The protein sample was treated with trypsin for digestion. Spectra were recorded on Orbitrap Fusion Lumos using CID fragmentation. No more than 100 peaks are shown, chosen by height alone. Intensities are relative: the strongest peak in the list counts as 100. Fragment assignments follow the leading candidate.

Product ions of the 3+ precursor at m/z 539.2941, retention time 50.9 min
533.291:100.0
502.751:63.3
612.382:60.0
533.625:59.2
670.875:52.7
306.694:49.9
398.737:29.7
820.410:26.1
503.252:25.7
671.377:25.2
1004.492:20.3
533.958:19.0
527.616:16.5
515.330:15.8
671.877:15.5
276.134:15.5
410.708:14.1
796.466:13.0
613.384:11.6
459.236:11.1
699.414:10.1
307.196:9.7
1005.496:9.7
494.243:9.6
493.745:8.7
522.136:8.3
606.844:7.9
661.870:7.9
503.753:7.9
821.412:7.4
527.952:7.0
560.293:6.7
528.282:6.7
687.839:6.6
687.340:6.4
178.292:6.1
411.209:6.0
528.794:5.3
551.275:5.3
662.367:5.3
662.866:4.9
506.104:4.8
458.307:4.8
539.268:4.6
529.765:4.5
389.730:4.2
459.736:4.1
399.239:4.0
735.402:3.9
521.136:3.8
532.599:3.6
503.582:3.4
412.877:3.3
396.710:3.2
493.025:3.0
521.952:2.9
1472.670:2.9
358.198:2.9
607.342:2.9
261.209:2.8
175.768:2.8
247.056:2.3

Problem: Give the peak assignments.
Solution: b2 (276.134) | y6^2 (306.694) | y6^2 M+1 (307.196) | y8-H2O^2 (389.730) | y8^2 (398.737) | y8^2 M+1 (399.239) | b6^2 (410.708) | b6^2 M+1 (411.209) | y4 (458.307) | b7^2 (459.236) | b7^2 M+1 (459.736) | b8-H2O^2 (493.745) | b8-H2O^2 M+1 (494.243) | b8^2 (502.751) | b8^2 M+1 (503.252) | b8^2 M+2 (503.753) | y5 (515.330) | y10^2 (528.794) | precursor-H2O^3 (533.291) | precursor-H2O^3 M+1 (533.625) | precursor-H2O^3 M+2 (533.958) | b9^2 (551.275) | b4 (560.293) | y11^2 (606.844) | y11^2 M+1 (607.342) | y6 (612.382) | y6 M+1 (613.384) | y12-H2O^2 (661.870) | y12-H2O^2 M+1 (662.367) | y12-H2O^2 M+2 (662.866) | y12^2 (670.875) | y12^2 M+1 (671.377) | y12^2 M+2 (671.877) | y7 (699.414) | y8 (796.466) | b6 (820.410) | b6 M+1 (821.412) | b8 (1004.492) | b8 M+1 (1005.496)

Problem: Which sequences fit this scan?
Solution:
1. FQQRPYPSPGAVLR, 99%